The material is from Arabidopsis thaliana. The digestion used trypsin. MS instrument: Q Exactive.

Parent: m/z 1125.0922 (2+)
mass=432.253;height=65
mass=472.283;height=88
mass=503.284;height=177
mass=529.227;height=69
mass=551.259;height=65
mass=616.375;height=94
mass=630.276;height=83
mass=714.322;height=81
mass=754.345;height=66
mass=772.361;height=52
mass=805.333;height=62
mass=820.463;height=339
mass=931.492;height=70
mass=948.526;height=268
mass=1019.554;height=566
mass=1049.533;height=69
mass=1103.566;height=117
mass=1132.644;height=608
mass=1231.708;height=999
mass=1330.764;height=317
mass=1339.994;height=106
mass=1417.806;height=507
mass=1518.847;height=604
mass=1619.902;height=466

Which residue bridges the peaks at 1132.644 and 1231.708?
The residue matching the gap of 99.064 is valine (V), residue mass 99.068.

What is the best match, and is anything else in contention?
DLAGDGTTTSVVLAQGFIAEGVK (99%)

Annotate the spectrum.
| m/z | ion |
|---|---|
| 432.253 | y4 |
| 503.284 | y5 |
| 529.227 | b6 |
| 616.375 | y6 |
| 630.276 | b7 |
| 820.463 | y8 |
| 931.492 | y9-NH3 |
| 948.526 | y9 |
| 1019.554 | y10 |
| 1132.644 | y11 |
| 1231.708 | y12 |
| 1330.764 | y13 |
| 1417.806 | y14 |
| 1518.847 | y15 |
| 1619.902 | y16 |

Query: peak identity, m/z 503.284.
Ion: y5. m/z: 503.284. Corresponds to the last 5 residues (AEGVK), charge 1+.

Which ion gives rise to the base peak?
That peak, m/z 1231.708, is y12: the last 12 residues (VLAQGFIAEGVK), charge 1+.